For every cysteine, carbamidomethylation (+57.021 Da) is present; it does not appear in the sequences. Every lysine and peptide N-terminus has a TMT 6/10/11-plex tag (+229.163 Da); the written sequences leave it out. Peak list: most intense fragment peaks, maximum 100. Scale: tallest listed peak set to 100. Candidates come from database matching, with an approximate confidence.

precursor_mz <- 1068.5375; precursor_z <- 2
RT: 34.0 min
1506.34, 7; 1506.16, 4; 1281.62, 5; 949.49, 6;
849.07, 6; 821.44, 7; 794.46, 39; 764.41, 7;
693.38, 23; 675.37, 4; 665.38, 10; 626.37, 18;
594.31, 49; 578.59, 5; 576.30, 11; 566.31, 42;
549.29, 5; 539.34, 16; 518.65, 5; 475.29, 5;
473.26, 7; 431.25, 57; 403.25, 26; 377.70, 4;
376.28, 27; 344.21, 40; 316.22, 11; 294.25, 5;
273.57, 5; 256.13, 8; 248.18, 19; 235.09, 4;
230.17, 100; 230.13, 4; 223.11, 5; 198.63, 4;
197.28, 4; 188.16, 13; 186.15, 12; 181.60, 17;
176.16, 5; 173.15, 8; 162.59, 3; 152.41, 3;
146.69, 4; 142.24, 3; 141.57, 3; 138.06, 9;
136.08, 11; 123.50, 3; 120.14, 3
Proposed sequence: NSYVAGQYDDPASYK
Match probability: 0.99
Molecular formula: C90[13C]8H144N20[15N]2O31
Theoretical neutral mass: 2135.0577 Da
Intensity explained: 73%
Bonds covered: 11 of 14
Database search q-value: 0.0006
Precursor neutral mass: 2135.060 Da
Residues the ladder does not order: Y8-D10, P11-A12
Fragment assignments:
Imm-Y	136.08
tag ion	230.17
internal PAS	256.13
a1	316.22
b1	344.21
y1	376.28
a2	403.25
b2	431.25
y2	539.34
a3	566.31
b3-H2O	576.30
b3	594.31
y3	626.37
a4	665.38
b4-H2O	675.37
b4	693.38
b5	764.41
y5	794.46
b6	821.44
b7	949.49

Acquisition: Sample from Rattus norvegicus. Sample details: material: whole brain. Proteins were cut into peptides with trypsin. How were the spectra acquired? On Orbitrap Fusion, using HCD.